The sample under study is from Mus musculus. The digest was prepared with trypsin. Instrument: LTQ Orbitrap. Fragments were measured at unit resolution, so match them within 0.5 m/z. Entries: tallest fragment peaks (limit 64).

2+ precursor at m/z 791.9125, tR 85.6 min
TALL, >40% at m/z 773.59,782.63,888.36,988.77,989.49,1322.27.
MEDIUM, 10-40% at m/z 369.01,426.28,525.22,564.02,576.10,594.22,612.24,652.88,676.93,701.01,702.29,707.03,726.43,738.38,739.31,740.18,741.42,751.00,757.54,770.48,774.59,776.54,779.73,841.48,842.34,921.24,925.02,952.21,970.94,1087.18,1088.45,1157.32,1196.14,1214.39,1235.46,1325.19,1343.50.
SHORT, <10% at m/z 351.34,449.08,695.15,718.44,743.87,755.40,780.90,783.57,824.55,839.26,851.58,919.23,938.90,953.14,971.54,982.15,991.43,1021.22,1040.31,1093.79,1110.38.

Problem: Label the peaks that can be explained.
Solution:
* 369.01 = y3 +ESK[+6.0201]
* 426.28 = y4 +G
* 525.22 = y5 +V
* 612.24 = y6 +S
* 741.42 = y7 +E
* 888.36 = y8 +F
* 989.49 = y9 +T
* 1088.45 = y10 +V
* 1235.46 = y11 +F
* 1322.27 = y12 +S
* 594.22 = b5
* 695.15 = b6 +T
* 842.34 = b7 +F
* 1157.32 = b10 +ESV
* 1214.39 = b11 +G
* 1343.50 = b12 +E
* 351.34 = y3-H2O
* 576.10 = b5-H2O
* 1040.31 = b9-H2O
* 782.63 = p-H2O++

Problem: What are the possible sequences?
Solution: LFSFVTFESVGESK[+6.0201] - very strong

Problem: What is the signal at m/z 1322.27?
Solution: That peak, m/z 1322.27, is y12: the last 12 residues (SFVTFESVGESK), charge 1+.